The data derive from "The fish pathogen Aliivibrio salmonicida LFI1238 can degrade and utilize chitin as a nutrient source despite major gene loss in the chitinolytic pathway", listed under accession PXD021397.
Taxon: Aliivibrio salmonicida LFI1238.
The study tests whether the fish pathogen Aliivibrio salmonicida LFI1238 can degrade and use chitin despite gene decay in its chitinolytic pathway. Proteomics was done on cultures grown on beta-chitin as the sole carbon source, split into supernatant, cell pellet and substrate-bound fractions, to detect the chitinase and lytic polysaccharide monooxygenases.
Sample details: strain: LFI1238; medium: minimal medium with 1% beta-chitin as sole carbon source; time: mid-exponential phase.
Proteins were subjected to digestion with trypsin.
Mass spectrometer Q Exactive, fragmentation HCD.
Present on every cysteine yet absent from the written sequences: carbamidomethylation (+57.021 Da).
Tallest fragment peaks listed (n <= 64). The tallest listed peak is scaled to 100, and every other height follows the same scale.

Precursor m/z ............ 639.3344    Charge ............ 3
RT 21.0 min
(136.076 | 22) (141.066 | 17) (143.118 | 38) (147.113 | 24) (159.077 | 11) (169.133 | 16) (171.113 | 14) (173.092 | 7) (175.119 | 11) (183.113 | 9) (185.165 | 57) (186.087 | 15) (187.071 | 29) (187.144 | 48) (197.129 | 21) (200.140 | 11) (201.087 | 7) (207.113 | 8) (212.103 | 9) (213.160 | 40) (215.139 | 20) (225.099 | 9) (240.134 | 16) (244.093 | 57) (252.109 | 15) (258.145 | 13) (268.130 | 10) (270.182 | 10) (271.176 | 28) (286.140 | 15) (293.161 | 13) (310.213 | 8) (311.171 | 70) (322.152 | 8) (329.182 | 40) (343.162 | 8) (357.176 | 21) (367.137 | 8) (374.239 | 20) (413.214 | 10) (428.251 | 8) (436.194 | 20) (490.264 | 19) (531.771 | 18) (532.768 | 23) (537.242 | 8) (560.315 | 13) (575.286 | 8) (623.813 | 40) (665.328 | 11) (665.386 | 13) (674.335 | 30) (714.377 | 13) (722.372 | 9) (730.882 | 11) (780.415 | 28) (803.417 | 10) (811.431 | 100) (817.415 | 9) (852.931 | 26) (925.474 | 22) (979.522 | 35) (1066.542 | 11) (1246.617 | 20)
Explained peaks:
- y1 +K, 147.113
- y4 +GGI, 374.239
- y7 +PQD, 714.377
- y8 +P, 811.431
- y9 +N, 925.474
- y10^2 +H, 531.771
- y11^2 +S, 575.286
- y12 +P, 1246.617
- y12^2, 623.813
- y13^2 +T, 674.335
- y14^2 +I, 730.882
- y15^2 +V, 780.415
- b2 +AD, 187.071
- b3 +G, 244.093
- b4 +I, 357.176
- y13-H2O^2, 665.328
- y14-NH3^2, 722.372
- a2, 159.077
- a4, 329.182
- internal GIV, 270.182
- internal DGI, 286.140
- internal PSH, 322.152
- internal DGGI, 343.162
- internal PSHN, 436.194
First choice: ADGIVITPSHNPPQDGGIK - 99%
PTMs: none
Elemental formula: C83H134N24O28
Calculated monoisotopic mass: 1914.9799 Da
Mass error: +0.7 ppm
Cleavages seen: 13 of 18
Protein's organism: Aliivibrio salmonicida